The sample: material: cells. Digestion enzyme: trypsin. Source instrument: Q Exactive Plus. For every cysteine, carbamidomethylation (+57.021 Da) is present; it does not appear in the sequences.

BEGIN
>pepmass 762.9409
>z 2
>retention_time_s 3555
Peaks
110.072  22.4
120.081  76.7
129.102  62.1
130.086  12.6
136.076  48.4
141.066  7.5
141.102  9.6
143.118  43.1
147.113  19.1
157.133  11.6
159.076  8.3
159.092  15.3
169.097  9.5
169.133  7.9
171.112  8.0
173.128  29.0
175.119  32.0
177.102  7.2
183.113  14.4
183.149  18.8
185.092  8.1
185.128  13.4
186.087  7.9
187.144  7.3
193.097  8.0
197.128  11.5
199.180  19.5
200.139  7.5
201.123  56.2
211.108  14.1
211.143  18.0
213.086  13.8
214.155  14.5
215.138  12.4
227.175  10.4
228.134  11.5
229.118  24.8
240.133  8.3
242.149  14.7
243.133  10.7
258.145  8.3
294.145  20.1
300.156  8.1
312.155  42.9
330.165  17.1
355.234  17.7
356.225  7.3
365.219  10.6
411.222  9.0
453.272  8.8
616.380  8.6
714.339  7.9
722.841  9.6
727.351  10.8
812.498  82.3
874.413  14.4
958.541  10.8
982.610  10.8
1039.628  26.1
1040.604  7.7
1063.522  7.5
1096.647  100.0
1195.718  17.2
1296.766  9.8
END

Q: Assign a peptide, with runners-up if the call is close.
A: EVTVGGGLPVINTLR
Confidence: high

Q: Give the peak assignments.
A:
mz,ion
175.119,y1
616.380,y5
812.498,y7
982.610,y9
1039.628,y10
1096.647,y11
1195.718,y12
1296.766,y13
229.118,b2
330.165,b3
211.108,b2-18
312.155,b3-18
411.222,b4-18
201.123,a2
228.134,int(GGL)
240.133,int(TVG-18)
258.145,int(TVG)